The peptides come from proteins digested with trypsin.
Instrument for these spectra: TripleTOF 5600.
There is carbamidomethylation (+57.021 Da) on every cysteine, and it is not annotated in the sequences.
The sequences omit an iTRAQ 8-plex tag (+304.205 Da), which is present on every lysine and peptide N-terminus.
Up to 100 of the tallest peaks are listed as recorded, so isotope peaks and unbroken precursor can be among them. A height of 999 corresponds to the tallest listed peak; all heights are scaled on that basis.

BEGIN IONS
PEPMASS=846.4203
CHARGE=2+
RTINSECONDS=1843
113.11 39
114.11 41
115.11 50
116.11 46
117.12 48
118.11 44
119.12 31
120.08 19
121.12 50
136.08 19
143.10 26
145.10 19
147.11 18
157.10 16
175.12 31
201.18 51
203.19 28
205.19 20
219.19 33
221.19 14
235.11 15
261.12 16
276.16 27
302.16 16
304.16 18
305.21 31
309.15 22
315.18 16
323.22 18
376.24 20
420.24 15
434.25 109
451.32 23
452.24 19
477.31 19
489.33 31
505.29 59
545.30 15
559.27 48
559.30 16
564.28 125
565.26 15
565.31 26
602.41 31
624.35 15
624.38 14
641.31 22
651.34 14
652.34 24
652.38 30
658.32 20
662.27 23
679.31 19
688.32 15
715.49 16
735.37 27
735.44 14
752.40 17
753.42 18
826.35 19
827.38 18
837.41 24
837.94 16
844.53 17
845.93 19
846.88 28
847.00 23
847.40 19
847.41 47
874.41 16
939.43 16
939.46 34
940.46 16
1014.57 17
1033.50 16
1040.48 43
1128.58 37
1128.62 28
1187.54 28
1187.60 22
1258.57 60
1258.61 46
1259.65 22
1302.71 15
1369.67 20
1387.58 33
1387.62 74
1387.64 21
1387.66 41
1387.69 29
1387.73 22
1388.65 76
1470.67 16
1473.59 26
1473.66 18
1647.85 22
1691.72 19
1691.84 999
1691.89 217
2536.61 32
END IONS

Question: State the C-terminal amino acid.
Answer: It is arginine (R).

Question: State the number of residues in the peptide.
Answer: Length: 13 residues.

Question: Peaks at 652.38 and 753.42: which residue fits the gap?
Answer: Between the peaks lies a gap of 101.04, matching threonine (T), for which the residue mass is 101.05.

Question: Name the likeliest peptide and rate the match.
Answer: EAFTLFDTSGSGR
Certainty: confident, 99%

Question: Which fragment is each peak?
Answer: {"175.12": "y1", "564.28": "y6", "679.31": "y7", "939.46": "y9", "1187.60": "y11", "1258.61": "y12", "434.25": "b1", "505.29": "b2", "652.38": "b3", "753.42": "b4", "1128.58": "b7", "662.27": "y7-NH3", "477.31": "a2", "624.38": "a3", "837.41": "p-H2O++", "837.94": "p-NH3++", "113.11": "tag reporter", "114.11": "tag reporter", "115.11": "tag reporter", "116.11": "tag reporter", "117.12": "tag reporter", "118.11": "tag reporter", "119.12": "tag reporter", "121.12": "tag reporter"}

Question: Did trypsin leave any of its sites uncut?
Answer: The peptide contains none.

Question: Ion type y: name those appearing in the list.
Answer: y1, y6, y7, y9, y11 and y12.

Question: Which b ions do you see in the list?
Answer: b1, b2, b3, b4 and b7.